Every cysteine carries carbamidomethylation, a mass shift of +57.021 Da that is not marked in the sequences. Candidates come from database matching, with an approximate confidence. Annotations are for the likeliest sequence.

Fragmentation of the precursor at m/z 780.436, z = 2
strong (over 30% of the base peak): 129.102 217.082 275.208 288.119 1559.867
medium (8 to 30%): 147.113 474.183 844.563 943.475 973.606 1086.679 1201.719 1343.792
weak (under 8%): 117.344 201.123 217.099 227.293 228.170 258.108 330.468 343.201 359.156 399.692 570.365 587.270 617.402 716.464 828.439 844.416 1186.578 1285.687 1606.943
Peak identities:
147.113	y1 +K
275.208	y2 +K
617.402	y6
716.464	y7 +V
844.563	y8 +K
973.606	y9 +E
1086.679	y10 +I
1201.719	y11 +D
1343.792	y13 +AA
217.082	b2 +TD
288.119	b3 +A
359.156	b4 +A
474.183	b5 +D
587.270	b6 +I
943.475	b9 +EKV
129.102	y1-H2O
1559.867	precursor
201.123	int VT
228.170	int KV
258.108	int DAA
343.201	int VTAA
Match: TDAADIEKVTAAVKK (prob. 99%)
Mods: none
Chemical formula: C67H118N18O24
Explained intensity: 92%

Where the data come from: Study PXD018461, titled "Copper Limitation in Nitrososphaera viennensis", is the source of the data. Taxon: Nitrososphaera viennensis EN76. Recorded for this sample: strain: EN76; material: cells; treatment: copper limitation (TETA chelator); time: 13 days; extract: TRIzol protein extract. Enzyme used for proteolysis: trypsin. Mass spectrometer used: Q Exactive Plus. Fragment peaks have been charge-reduced to 1+ wherever their charge could be determined.